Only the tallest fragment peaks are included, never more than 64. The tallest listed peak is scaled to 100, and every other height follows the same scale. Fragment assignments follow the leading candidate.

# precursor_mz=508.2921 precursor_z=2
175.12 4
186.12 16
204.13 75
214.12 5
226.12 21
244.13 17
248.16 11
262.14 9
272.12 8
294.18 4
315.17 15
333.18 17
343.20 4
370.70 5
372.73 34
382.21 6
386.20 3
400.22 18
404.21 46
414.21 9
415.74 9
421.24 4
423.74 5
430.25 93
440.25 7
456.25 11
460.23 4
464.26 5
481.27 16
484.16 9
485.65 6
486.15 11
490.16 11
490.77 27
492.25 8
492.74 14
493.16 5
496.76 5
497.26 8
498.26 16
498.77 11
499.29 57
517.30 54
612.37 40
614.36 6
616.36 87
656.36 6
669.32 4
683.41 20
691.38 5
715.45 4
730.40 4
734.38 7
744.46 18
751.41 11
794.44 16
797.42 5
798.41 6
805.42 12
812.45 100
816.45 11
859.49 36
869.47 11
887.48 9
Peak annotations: b8 = 812.45 | y8++ = 430.25 | y6 = 616.36 | y2 = 204.13 | b5 = 499.29 | y5 = 517.30 | y4 = 404.21 | b6 = 612.37 | y8 = 859.49 | y7++ = 372.73 | b7 = 683.41 | y7 = 744.46 | b4 = 400.22 | a3 = 244.13 | y3 = 333.18 | b5-H2O = 481.27 | y2-H2O = 186.12 | b8-H2O = 794.44 | y3-H2O = 315.17 | b9 = 869.47 | b3 = 272.12 | b4-H2O = 382.21 | y8-H2O++ = 421.24 | int(VDK) = 343.20 | y4-H2O = 386.20
Top candidate: GVDKVLAEGK
Estimated confidence: near certain, 99%
Lower-ranked matches: none in contention
Modifications: none
Monoisotopic mass: 1014.5710 Da
Mass error: -1.3 ppm
Matched intensity: 71%
Backbone bonds with an ion: 8 of 9
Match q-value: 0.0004
Measured neutral mass: 1014.570 Da
Order not shown by the fragments: G1-V2

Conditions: Proteolytic enzyme: trypsin. Instrument = LTQ Orbitrap Velos; fragmentation = CID.